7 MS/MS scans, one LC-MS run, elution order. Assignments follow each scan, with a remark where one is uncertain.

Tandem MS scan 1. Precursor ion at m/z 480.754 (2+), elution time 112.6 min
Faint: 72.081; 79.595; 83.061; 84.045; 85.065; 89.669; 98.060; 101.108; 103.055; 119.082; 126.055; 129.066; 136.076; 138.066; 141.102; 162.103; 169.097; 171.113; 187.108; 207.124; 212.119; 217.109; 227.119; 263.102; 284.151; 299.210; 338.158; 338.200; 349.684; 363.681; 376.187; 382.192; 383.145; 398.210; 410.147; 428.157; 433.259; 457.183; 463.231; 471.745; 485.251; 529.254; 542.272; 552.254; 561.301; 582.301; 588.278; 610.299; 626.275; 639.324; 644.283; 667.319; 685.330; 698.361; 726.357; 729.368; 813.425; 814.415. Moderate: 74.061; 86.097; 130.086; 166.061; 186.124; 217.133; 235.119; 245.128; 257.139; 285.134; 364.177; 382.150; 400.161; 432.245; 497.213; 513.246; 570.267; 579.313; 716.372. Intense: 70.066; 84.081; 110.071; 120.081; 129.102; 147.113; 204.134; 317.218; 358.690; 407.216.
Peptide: FPHFDLGK
Confidence: 99%
Competing matches: n/a
Calculated mass: 959.4865 Da
Explained intensity: 89%
Bond coverage: 7 of 7
Assignments: imm(P) at 70.066, imm(K-17) at 84.081, imm(L/I) at 86.097, imm(K) at 101.108, imm(H) at 110.071, imm(F) at 120.081, y1-18 at 129.102, y1-17 at 130.086, y1 at 147.113, LG internal at 171.113, y2-18 at 186.124, y2-17 at 187.108, y2 at 204.134, PH-28 internal at 207.124, a2 at 217.133, b2-18 at 227.119, PH internal at 235.119, b2 at 245.128, HF-28 internal at 257.139, FD internal at 263.102, HF internal at 285.134, y3-18 at 299.210, y3 at 317.218, y6-18^2 at 349.684, y6^2 at 358.690, b3-18 at 364.177, FDL internal at 376.187, y7-18^2 at 398.210, HFD internal at 400.161, y7^2 at 407.216, y4 at 432.245, parent-18^2 at 471.745, PHFD internal at 497.213, HFDL internal at 513.246, b4 at 529.254, y5-18 at 561.301, y5 at 579.313, PHFDL internal at 610.299, b5-18 at 626.275, b5 at 644.283, PHFDLG internal at 667.319, y6-18 at 698.361, y6 at 716.372, y7 at 813.425

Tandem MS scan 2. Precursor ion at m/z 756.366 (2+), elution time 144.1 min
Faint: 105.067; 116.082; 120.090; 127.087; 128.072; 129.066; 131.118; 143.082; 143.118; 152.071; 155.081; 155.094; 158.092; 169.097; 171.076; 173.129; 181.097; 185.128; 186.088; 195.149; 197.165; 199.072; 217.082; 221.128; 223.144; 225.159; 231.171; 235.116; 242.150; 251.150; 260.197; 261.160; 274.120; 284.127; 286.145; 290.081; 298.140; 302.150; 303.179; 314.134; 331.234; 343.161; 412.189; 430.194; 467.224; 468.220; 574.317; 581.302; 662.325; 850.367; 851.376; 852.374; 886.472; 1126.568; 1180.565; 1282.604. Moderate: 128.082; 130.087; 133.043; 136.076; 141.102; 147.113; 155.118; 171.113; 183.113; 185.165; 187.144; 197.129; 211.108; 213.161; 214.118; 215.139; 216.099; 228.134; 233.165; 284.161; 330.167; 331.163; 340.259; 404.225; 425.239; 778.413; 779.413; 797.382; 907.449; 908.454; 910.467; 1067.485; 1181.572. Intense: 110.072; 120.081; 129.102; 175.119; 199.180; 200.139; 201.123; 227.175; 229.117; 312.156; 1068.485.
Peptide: DLTLC[+57.0215]EGFNEALK via the M+2 peak
Confidence: 99%
Competing matches: n/a
Calculated mass: 1508.7181 Da
Explained intensity: 38%
Bond coverage: 9 of 12
Assignments: imm(F) at 120.081, y1-18 at 129.102, y1-17 at 130.087, imm(C(cam)) at 133.043, y1 at 147.113, a2 at 201.123, b2-18 at 211.108, b2 at 229.117, y2 at 260.197, b3-18 at 312.156, b3 at 330.167, y3 at 331.234, b4-18 at 425.239, y5 at 574.317, y7 at 778.413, y7 isotope at 779.413, y8 at 907.449, y8 isotope at 908.454, y9 at 1067.485, y9 isotope at 1068.485, y10 at 1180.565, y10 isotope at 1181.572

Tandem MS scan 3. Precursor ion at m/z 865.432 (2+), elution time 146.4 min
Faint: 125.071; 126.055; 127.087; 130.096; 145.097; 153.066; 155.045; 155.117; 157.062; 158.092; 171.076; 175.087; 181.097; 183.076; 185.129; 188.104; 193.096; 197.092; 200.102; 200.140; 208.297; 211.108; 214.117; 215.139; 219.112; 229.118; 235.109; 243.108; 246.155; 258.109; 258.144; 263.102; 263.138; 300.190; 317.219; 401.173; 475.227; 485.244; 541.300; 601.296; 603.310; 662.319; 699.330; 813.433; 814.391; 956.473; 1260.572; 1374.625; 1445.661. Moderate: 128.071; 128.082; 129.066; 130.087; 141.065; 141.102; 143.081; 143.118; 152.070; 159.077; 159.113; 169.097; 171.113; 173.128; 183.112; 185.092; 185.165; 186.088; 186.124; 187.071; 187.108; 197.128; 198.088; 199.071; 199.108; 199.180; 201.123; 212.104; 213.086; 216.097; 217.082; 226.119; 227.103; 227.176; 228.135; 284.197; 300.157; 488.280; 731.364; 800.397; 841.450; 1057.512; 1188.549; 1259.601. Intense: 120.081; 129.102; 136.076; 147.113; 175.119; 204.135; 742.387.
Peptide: GLLADAMTDVPVDNAAR via the M+1 peak
Confidence: 99%
Competing matches: n/a
Calculated mass: 1727.8512 Da
Explained intensity: 22%
Bond coverage: 11 of 16
Taxon: Taeniopygia guttata
Assignments: a2 at 143.118, y1-17 at 158.092, b2 at 171.113, y1 at 175.119, y2 at 246.155, ADA internal at 258.109, b3 at 284.197, LAD internal at 300.157, b6 at 541.300, y7 at 742.387, y8 at 841.450, y9 at 956.473, y10 at 1057.512, y11 at 1188.549, y12 at 1259.601, y13 at 1374.625, y14 at 1445.661

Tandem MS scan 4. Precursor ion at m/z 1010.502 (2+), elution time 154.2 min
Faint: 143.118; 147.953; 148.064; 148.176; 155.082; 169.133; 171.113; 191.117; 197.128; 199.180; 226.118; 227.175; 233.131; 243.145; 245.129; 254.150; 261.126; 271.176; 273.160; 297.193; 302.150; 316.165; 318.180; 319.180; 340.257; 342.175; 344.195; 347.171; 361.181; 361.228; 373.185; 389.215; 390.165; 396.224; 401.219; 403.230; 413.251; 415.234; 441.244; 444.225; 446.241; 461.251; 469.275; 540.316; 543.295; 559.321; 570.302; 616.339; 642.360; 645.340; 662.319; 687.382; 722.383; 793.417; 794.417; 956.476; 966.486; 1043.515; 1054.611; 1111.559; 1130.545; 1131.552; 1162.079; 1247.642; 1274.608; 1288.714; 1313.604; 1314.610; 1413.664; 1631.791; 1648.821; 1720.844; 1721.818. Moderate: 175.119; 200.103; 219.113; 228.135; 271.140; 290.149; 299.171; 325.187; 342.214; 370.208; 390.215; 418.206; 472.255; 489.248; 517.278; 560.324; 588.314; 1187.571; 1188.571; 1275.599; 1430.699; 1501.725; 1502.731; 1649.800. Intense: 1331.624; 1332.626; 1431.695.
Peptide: VAGAAFAVGSGSSYAYGVLDR via the M+2 peak
Confidence: 99%
Competing matches: n/a
Calculated mass: 2016.9905 Da
Explained intensity: 66%
Bond coverage: 18 of 20
Assignments: a2 at 143.118, b2 at 171.113, y1 at 175.119, AGA internal at 200.103, b3 at 228.135, AGAA internal at 271.140, a4 at 271.176, y2 at 290.149, b4 at 299.171, FAV internal at 318.180, a5 at 342.214, GAAF internal at 347.171, b5 at 370.208, AFAV internal at 389.215, y3 at 403.230, b6 at 517.278, y5 at 559.321, y5 isotope at 560.324, b7-18 at 570.302, b7 at 588.314, b8 at 687.382, y6 at 722.383, y7 at 793.417, y7 isotope at 794.417, y8 at 956.476, y9 at 1043.515, y10 at 1130.545, y10 isotope at 1131.552, y11 at 1187.571, y11 isotope at 1188.571, y12 at 1274.608, y13-18 at 1313.604, y13-18 isotope at 1314.610, y13 at 1331.624, y13 isotope at 1332.626, y14-17 at 1413.664, y14 at 1430.699, y14 isotope at 1431.695, y15 at 1501.725, y15 isotope at 1502.731

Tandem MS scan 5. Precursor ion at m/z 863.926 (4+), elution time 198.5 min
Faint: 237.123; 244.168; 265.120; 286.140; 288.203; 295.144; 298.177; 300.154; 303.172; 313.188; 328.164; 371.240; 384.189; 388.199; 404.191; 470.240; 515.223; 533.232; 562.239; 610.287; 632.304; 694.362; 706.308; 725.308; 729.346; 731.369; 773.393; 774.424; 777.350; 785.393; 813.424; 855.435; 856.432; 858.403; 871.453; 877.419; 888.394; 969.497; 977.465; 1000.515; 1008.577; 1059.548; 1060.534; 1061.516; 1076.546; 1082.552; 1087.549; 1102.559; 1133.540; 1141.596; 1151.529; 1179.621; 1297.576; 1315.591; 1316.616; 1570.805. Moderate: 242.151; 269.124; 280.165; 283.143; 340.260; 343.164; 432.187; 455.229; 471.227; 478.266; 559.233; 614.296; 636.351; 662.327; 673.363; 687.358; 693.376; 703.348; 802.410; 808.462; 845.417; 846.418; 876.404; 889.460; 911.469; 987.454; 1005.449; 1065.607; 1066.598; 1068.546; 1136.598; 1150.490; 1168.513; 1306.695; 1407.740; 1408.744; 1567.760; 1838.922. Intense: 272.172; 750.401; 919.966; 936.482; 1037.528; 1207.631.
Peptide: DLGDGTFGLEYFPTVPGNYTVAVTWGGQHVPR via the M+2 peak
Confidence: 99%
Competing matches: n/a
Calculated mass: 3449.6681 Da
Explained intensity: 56%
Bond coverage: 22 of 31
Taxon: Taeniopygia guttata
Assignments: YT-28 internal at 237.123, YT internal at 265.120, PGN internal at 269.124, y2 at 272.172, PTV-18 internal at 280.165, b3 at 286.140, PTV internal at 298.177, GLE internal at 300.154, y3 at 371.240, PGNY internal at 432.187, PGNYT internal at 533.232, b6 at 559.233, PGNYTV internal at 632.304, y5 at 636.351, y6 at 693.376, b7 at 706.308, y7 at 750.401, b9-18 at 858.403, y16^2 at 871.453, b9 at 876.404, y17-17^2 at 911.469, y17^2 at 919.966, y8 at 936.482, y18^2 at 969.497, b10-18 at 987.454, b10 at 1005.449, y9 at 1037.528, y20-18^2 at 1059.548, y20^2 at 1068.546, y10 at 1136.598, b11-18 at 1150.490, b11 at 1168.513, y11 at 1207.631, b12-18 at 1297.576, y12 at 1306.695, b12 at 1315.591, y13 at 1407.740, y13 isotope at 1408.744, y14 at 1570.805, y17 at 1838.922

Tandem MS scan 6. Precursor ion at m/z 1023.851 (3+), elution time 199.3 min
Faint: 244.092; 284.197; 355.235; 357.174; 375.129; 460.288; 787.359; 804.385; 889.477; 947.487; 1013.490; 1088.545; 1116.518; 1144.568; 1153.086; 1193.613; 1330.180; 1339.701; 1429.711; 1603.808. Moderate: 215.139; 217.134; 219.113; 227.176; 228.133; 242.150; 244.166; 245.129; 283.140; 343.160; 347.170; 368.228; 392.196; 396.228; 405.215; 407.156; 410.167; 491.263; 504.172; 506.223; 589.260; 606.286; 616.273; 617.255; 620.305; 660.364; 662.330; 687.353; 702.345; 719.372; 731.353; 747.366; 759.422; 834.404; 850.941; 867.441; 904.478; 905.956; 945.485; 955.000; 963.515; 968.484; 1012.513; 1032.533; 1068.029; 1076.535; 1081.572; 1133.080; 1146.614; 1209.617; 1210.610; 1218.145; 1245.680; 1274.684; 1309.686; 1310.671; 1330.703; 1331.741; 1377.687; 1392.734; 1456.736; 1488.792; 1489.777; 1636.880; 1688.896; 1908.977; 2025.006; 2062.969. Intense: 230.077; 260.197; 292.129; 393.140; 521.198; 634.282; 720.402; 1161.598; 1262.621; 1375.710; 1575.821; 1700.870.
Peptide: NDYQLIGIQDGYLSLLTESGEVREDLK via the M+1 peak
Confidence: 99%
Competing matches: n/a
Calculated mass: 3067.5350 Da
Explained intensity: 56%
Bond coverage: 18 of 26
Taxon: Taeniopygia guttata
Assignments: LT internal at 215.139, LI internal at 227.176, b2 at 230.077, QL internal at 242.150, QD internal at 244.092, y2 at 260.197, LIG internal at 284.197, YQ internal at 292.129, QLI internal at 355.235, IQD internal at 357.174, b3-18 at 375.129, b3 at 393.140, YQL internal at 405.215, DYQ internal at 407.156, b4-17 at 504.172, b4 at 521.198, a5 at 606.286, b5-18 at 616.273, b5-17 at 617.255, b5 at 634.282, y5 at 660.364, a6 at 719.372, b6 at 747.366, b7-17 at 787.359, b7 at 804.385, y8 at 945.485, y17^2 at 955.000, y18^2 at 1012.513, y9 at 1032.533, y19-17^2 at 1068.029, y19^2 at 1076.535, y20^2 at 1133.080, y21-17^2 at 1153.086, y21^2 at 1161.598, y22-17^2 at 1209.617, y22^2 at 1218.145, y11 at 1262.621, y23^2 at 1274.684, y24-17^2 at 1330.180, y12 at 1375.710, y13 at 1488.792, y14 at 1575.821, y15 at 1688.896, y17 at 1908.977

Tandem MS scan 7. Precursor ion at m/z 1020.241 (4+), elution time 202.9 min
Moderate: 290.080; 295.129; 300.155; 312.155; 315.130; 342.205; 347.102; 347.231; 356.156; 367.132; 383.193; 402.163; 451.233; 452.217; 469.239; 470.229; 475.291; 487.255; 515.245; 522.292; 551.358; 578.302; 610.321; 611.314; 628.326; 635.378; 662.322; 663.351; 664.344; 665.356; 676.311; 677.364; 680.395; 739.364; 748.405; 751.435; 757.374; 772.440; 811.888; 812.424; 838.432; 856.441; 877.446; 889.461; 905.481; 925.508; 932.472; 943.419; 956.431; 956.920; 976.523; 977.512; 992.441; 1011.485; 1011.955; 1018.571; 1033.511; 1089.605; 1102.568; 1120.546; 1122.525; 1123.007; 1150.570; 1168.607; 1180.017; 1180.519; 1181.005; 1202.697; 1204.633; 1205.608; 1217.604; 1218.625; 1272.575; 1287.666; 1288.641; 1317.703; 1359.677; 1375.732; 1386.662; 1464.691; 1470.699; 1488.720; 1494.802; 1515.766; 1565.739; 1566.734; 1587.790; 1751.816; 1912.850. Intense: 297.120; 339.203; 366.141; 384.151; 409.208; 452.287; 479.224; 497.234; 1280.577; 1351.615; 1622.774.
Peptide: EGQSLLEVVVNHNLAIDGFGAC[+57.0215]EGTLAC[+57.0215]STC[+57.0215]HLIFDK via the M+3 peak
Confidence: 75%
Competing matches: EGQSLLEVVVNHN[+0.9840]LAIDGFGAC[+57.0215]EGTLAC[+57.0215]STC[+57.0215]HLIFDK via the M+2 peak, probability 15%; EGQSLLEVVVN[+0.9840]HNLAIDGFGAC[+57.0215]EGTLAC[+57.0215]STC[+57.0215]HLIFDK via the M+2 peak, probability 10%
Either deamidation, or the instrument picked a heavier isotope.
Taxon: Taeniopygia guttata
Assignments (first sequence): C[+57.0215]E internal at 290.080, b3-18 at 297.120, AID internal at 300.155, b3 at 315.130, LEV internal at 342.205, C[+57.0215]EG internal at 347.102, b4-18 at 384.151, b4 at 402.163, y3 at 409.208, a5 at 487.255, b5-18 at 497.234, b5 at 515.245, y4 at 522.292, b6-18 at 610.321, b6-17 at 611.314, b6 at 628.326, y5 at 635.378, y11^2 at 676.311, b7-18 at 739.364, b7 at 757.374, y6 at 772.440, y14^2 at 811.888, b8-18 at 838.432, b8 at 856.441, y7 at 932.472, y16^2 at 956.431, y18-17^2 at 1011.955, y8 at 1033.511, y9 at 1120.546, b11 at 1168.607, y21^2 at 1180.017, y21^2 isotope at 1180.519, y10 at 1280.577, b12-18 at 1287.666, b12-17 at 1288.641, y11 at 1351.615, y12 at 1464.691, b14-17 at 1515.766, y13 at 1565.739, y13 isotope at 1566.734, y14 at 1622.774, y15 at 1751.816

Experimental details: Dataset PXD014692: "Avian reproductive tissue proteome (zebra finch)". The analysed material came from Taeniopygia guttata. Sample details: run type: fraction series; extract: RIPA buffer protein extract, SDS-PAGE in-gel tryptic digest. The digest was prepared with trypsin. Instrument and fragmentation method: Q Exactive, HCD.